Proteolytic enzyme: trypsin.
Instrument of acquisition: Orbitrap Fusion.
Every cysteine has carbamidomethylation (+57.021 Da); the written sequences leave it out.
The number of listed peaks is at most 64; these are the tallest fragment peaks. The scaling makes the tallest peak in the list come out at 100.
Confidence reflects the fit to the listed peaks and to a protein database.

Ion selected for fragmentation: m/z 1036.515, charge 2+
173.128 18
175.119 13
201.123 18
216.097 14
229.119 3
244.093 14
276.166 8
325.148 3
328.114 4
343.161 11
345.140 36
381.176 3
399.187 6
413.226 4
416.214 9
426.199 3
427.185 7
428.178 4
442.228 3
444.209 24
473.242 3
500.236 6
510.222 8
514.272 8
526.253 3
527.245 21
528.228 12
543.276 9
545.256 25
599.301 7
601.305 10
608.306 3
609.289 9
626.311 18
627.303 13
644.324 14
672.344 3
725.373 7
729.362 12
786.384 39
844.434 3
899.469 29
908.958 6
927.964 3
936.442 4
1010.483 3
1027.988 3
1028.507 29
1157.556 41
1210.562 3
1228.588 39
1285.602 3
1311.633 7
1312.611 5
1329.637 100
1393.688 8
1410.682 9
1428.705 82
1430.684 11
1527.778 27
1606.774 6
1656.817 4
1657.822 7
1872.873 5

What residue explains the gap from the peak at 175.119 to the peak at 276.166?
Difference 101.047, in line with threonine (T) (residue mass 101.048).

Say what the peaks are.
173.128 is a2, 175.119 is y1, 201.123 is b2, 216.097 is internal TN, 229.119 is internal EV, 244.093 is internal NE, 276.166 is y2, 325.148 is internal NEV-H2O, 343.161 is internal NEV, 345.140 is internal TNE, 399.187 is b4-NH3, 413.226 is y3, 416.214 is b4, 442.228 is internal NEVV, 444.209 is internal VTNE, 514.272 is y4, 527.245 is b5-H2O, 528.228 is b5-NH3, 545.256 is b5, 601.305 is y5, 626.311 is b6-H2O, 627.303 is b6-NH3, 644.324 is b6, 672.344 is y6, 729.362 is y7, 786.384 is y8, 844.434 is b8, 899.469 is y9, 1028.507 is y10, 1157.556 is y11, 1228.588 is y12, 1311.633 is y13-H2O, 1312.611 is y13-NH3, 1329.637 is y13, 1428.705 is y14, 1527.778 is y15, 1656.817 is y16, 1657.822 is y16 M+1

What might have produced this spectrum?
TVTNEVVTAEELGGASTHTR [very strong, 99%]

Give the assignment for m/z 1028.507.
Peak m/z 1028.507 -> y10: the last 10 residues (ELGGASTHTR), charge 1+.